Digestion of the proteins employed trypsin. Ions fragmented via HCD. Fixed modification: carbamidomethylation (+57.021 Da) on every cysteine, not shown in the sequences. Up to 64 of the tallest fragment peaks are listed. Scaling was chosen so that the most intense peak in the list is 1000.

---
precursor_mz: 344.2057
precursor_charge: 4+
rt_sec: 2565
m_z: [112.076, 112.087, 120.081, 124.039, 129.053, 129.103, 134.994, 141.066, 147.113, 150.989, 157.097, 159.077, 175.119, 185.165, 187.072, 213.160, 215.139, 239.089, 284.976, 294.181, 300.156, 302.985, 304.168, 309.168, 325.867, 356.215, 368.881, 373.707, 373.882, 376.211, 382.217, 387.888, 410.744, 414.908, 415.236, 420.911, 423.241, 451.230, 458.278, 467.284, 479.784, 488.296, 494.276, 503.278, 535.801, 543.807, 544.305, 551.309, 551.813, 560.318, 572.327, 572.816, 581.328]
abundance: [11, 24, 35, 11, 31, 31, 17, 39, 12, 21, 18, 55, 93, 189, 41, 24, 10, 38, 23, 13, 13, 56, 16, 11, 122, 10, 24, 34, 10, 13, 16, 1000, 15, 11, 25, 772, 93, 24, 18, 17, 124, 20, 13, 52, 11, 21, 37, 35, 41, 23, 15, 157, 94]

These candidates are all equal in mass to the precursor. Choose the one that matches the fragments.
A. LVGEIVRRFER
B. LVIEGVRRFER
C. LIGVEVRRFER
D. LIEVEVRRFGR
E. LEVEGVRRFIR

Result: A, LVGEIVRRFER. Matched b and y ions stand at 10 for A, 8 for B, 5 for C, 3 for D and 3 for E.

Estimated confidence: 0.99
Peak identities:
387.89: y9(3+)
420.91: y10(3+)
185.17: a2
572.82: y9-NH3(2+)
479.78: y7-NH3(2+)
325.87: y7(3+)
581.33: y9(2+)
423.24: y6-NH3(2+)
175.12: y1
159.08: internal GE-CO
187.07: internal GE
544.31: y8-NH3(2+)
120.08: immonium F
373.71: y5-NH3(2+)
129.10: internal VG-CO
112.09: immonium R-NH3
213.16: b2
368.88: y8(3+)
451.23: y3
543.81: y8-H2O(2+)
488.30: y7(2+)
157.10: internal VG
382.22: y5(2+)
572.33: y9-H2O(2+)
300.16: internal GEI